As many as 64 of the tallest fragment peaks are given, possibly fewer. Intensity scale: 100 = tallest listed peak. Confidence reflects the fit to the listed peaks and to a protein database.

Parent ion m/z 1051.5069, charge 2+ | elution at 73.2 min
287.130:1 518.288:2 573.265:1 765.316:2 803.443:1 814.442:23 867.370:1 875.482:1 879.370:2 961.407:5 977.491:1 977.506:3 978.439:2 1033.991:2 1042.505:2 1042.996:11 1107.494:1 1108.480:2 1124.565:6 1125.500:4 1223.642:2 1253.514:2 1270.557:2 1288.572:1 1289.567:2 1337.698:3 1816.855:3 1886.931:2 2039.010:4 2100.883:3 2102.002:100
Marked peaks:
y5	518.29
y9	814.44
y10 +Y	977.51
y11 +F	1124.57
y12 +V	1223.64
y13 +N	1337.70
y18	1886.93
b3 +QSA	287.13
b7	765.32
b8 +N	879.37
b9 +V	978.44
b10 +F	1125.50
b11 +Y	1288.57
b9-NH3	961.41
b10-H2O	1107.49
b10-NH3	1108.48
b11-H2O	1270.56
precursor-H2O++	1042.51
precursor-NH3++	1043.00
precursor	2102.00
b11 iso1	1289.57
Best hit: QSAMSIM[Oxidation]NVFYPAGASGLNK
Match confidence: 55%
Alternative assignments: QSAM[Oxidation]SIMNVFYPAGASGLNK, 35%
Positional isomers that this scan does not fully resolve.
From protein: Carboxylic ester hydrolase (ces3, A0A673Z413)
Protein positions: 375-394
Measured neutral mass: 2100.999 Da

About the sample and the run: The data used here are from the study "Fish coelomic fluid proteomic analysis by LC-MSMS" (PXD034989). Proteolysis was carried out with trypsin. The mass spectrometer used for acquisition was timsTOF Pro.